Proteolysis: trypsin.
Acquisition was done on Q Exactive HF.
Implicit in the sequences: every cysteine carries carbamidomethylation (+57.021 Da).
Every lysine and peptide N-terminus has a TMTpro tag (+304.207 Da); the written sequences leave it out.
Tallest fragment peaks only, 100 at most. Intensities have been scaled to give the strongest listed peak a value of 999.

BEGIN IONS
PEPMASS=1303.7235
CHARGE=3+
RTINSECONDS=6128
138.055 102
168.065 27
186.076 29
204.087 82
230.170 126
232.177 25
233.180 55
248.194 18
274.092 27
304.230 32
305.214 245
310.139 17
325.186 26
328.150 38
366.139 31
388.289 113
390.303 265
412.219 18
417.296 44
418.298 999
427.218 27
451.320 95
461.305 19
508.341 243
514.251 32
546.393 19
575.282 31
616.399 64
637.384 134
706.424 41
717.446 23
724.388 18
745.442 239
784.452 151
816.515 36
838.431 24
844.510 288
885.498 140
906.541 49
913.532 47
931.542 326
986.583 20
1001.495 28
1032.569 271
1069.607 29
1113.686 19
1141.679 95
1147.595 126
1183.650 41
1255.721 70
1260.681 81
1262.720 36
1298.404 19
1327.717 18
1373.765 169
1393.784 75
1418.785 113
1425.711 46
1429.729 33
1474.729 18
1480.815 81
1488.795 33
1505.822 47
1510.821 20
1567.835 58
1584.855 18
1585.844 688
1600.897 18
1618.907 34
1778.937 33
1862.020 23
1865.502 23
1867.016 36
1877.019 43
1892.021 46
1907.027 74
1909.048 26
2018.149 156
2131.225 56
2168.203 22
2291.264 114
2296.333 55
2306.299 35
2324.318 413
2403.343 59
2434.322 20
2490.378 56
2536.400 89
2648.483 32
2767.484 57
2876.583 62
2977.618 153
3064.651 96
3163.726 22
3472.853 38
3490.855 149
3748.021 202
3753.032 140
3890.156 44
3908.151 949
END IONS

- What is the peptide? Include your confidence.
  {"LPTEVSPINYSLCLKPDLLDFTFEGK": "near certain, 99%"}

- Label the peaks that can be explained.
  b1 at 418.298; y11 at 1585.844; b15 at 2324.318; b6 at 931.542; b5 at 844.510; y6 at 1032.569; a1 at 390.303; intact tag at 305.214; y2 at 508.341; b4 at 745.442; y9 at 1373.765; y12 at 2018.149; y4 at 784.452; y5 at 885.498; y3 at 637.384; y7 at 1147.595; y14 at 2291.264; b10 at 1418.785; b8 at 1141.679; y1 at 451.320; b17 at 2536.400; y8 at 1260.681; y20-H2O++ at 1480.815; b9 at 1255.721; b3 at 616.399; b16-H2O at 2403.343; y11-H2O at 1567.835; y13 at 2131.225; a15 at 2296.333; b11 at 1505.822; b6-H2O at 913.532; b14 at 1892.021; int(CLK) at 706.424; int(PTE) at 328.150; a5 at 816.515; b15-H2O at 2306.299; b12 at 1618.907; y10 at 1488.795; b13 at 1778.937; int(PTEVS) at 514.251; int(PINYS) at 575.282; int(PTEV) at 427.218; int(PIN) at 325.186; a4 at 717.446; int(LK) at 546.393; a8 at 1113.686; int(SPIN) at 412.219; y17++ at 1327.717; b12-H2O at 1600.897; int(PTE-H2O) at 310.139

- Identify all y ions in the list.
  y1, y2, y3, y4, y5, y6, y7, y8, y9, y10, y11, y12, y13, y14 and y17.

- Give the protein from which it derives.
  Aminopeptidase (Npepps, F1M9V7), residues 55 to 80.

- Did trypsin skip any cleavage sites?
  No missed sites.